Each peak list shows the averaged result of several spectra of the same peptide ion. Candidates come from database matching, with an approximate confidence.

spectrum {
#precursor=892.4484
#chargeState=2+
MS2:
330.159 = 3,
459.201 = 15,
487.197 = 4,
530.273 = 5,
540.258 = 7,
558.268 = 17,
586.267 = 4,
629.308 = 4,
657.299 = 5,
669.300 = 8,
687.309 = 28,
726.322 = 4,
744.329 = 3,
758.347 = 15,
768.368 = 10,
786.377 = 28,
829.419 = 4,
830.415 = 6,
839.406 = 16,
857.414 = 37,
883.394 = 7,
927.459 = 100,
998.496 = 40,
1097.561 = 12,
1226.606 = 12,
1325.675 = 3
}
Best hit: SIEEVEVAPPQAMEVR 0.90
Modifications: none | Elemental formula: C76H126N20O27S | Calculated monoisotopic mass: 1782.8822 Da | Residues whose order the peaks leave open: S1-E3, P10-R16
Ions assigned:
y8	927.459
y9	998.496
b8	857.414
b6	687.309
b7	786.377
b5	558.268
b8-H2O	839.406
b4	459.201
y10	1097.561
y11	1226.606
b7-H2O	768.368
b6-H2O	669.300
b5-H2O	540.258
y7	830.415
a5	530.273
EEVE internal	487.197
a8	829.419
b3	330.159
y12	1325.675

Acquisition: This one is from Zea mays. Fragmentation method: CID.